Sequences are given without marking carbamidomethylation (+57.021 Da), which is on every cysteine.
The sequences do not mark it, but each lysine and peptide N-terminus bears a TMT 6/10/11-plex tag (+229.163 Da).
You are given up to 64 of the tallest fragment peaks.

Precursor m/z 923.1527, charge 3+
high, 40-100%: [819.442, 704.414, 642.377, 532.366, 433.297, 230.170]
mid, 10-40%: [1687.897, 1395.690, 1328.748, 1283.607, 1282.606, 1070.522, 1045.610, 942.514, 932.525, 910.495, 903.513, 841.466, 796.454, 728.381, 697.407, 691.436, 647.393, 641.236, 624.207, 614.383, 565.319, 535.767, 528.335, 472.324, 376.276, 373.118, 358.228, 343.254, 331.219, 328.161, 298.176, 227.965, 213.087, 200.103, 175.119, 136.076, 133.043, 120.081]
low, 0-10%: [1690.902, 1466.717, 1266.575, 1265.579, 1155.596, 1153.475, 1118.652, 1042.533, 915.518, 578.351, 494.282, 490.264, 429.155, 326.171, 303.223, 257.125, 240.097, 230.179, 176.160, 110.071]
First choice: LGQNPGNCPDIAQQLIDGDVGK 0.99
Theoretical neutral mass: 2766.4376 Da; Intensity explained: 67%; Bond coverage: 17 of 21; Order not shown by the fragments: G2-Q3, P5-G6, P9-D10
Fragment ions: [(376.276, "y1+"), (433.297, "y2+"), (532.366, "y3+"), (647.393, "y4+"), (704.414, "y5+"), (819.442, "y6+"), (932.525, "y7+"), (1045.610, "y8+"), (343.254, "b1+"), (528.335, "b3+"), (642.377, "b4+"), (796.454, "b6+"), (910.495, "b7+"), (1070.522, "b8+"), (1282.606, "b10+"), (1395.690, "b11+"), (1466.717, "b12+"), (1265.579, "b10-NH3+"), (614.383, "a4+"), (1042.533, "a8+"), (200.103, "AQ internal"), (213.087, "PD internal"), (257.125, "QQ internal"), (326.171, "PDI internal"), (328.161, "AQQ internal"), (373.118, "CPD internal"), (429.155, "PGNC internal"), (641.236, "PGNCPD internal"), (133.043, "immonium C(cam)"), (230.170, "cleaved tag"), (1266.575, "b10-NH3+ M+1")]

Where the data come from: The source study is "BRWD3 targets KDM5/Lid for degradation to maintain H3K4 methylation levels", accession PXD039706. Sample organism: Drosophila melanogaster. Recorded for this sample: material: embryos; time: 18-24 h after egg laying; extract: anti-HA immunoprecipitation; mixed conditions: BRWD3-HA IP and Oregon-R control IP, 3 replicates each. Enzyme used for proteolysis: trypsin. Acquisition: HCD on Orbitrap Fusion.